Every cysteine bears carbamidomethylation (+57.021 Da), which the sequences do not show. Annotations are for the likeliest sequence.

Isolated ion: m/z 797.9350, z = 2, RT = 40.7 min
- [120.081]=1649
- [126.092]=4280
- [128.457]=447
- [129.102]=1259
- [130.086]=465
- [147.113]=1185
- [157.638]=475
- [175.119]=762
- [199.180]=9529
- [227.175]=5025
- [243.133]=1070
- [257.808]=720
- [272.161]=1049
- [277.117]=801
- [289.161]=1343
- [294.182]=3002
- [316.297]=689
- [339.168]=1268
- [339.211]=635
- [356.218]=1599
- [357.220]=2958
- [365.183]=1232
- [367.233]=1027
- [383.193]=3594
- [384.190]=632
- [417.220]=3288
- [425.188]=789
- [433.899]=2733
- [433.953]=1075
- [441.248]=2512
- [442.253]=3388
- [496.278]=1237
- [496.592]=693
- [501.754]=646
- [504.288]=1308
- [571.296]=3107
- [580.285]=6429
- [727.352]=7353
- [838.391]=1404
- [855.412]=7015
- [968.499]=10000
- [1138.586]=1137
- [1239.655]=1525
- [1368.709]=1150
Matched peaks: 120.08 [immonium F], 126.09 [immonium K(ac)-NH3], 175.12 [y1], 199.18 [a2], 227.18 [b2], 243.13 [LE internal], 272.16 [TK[Acetyl] internal], 289.16 [y2], 356.22 [b3], 417.22 [y3], 580.29 [y4], 727.35 [y5], 838.39 [y6-NH3], 855.41 [y6], 968.50 [y7], 1239.66 [y9]
Best candidate: LLETK[Acetyl]LQFYQNR (0.99)
Elemental formula: C73H115N19O21; Explained intensity: 61%; Bonds covered: 9 of 11; Precursor neutral mass: 1593.855 Da; Order not fixed by the main ion series: T4-K5

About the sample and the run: The origin of the sample is Homo sapiens. Peptides were generated by digestion with trypsin. The spectra were recorded with HCD fragmentation.